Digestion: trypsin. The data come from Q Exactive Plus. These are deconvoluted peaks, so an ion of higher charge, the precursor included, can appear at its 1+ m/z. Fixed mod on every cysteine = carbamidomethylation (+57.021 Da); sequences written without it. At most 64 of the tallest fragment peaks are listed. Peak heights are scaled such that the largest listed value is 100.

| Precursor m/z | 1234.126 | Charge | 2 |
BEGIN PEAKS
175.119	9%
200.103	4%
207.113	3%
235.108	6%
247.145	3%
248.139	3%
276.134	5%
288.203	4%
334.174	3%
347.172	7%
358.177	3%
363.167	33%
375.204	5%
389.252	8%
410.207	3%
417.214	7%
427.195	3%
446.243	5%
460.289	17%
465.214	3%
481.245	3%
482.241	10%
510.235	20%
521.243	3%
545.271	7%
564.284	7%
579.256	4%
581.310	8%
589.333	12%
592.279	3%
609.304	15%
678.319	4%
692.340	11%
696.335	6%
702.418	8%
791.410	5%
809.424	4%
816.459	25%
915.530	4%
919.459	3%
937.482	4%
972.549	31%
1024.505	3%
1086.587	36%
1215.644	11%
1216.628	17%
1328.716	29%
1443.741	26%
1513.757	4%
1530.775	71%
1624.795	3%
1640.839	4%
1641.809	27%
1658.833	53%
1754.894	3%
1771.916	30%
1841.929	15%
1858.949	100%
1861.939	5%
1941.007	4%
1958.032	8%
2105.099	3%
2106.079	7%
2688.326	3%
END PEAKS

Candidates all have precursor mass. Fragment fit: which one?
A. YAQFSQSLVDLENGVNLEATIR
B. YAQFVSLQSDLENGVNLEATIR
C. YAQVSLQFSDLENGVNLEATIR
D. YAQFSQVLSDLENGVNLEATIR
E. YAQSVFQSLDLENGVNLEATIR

B: YAQFVSLQSDLENGVNLEATIR.

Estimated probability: 99%
Peak assignments: 175.12 (y1) | 288.20 (y2) | 389.25 (y3) | 460.29 (y4) | 589.33 (y5) | 702.42 (y6) | 816.46 (y7) | 915.53 (y8) | 972.55 (y9) | 1086.59 (y10) | 1215.64 (y11) | 1328.72 (y12) | 1443.74 (y13) | 1530.78 (y14) | 1658.83 (y15) | 1771.92 (y16) | 1858.95 (y17) | 1958.03 (y18) | 2105.10 (y19) | 235.11 (b2) | 363.17 (b3) | 510.24 (b4) | 609.30 (b5) | 696.34 (b6) | 809.42 (b7) | 937.48 (b8) | 1024.51 (b9) | 1513.76 (y14-NH3) | 1640.84 (y15-H2O) | 1641.81 (y15-NH3) | 1754.89 (y16-NH3) | 1841.93 (y17-NH3) | 1941.01 (y18-NH3) | 592.28 (b5-NH3) | 678.32 (b6-H2O) | 791.41 (b7-H2O) | 919.46 (b8-H2O) | 207.11 (a2) | 482.24 (a4) | 581.31 (a5) | 200.10 (internal AQ) | 247.15 (internal FV) | 248.14 (internal QF-CO) | 276.13 (internal QF) | 334.17 (internal FVS) | 347.17 (internal AQF) | 375.20 (internal QFV) | 446.24 (internal AQFV)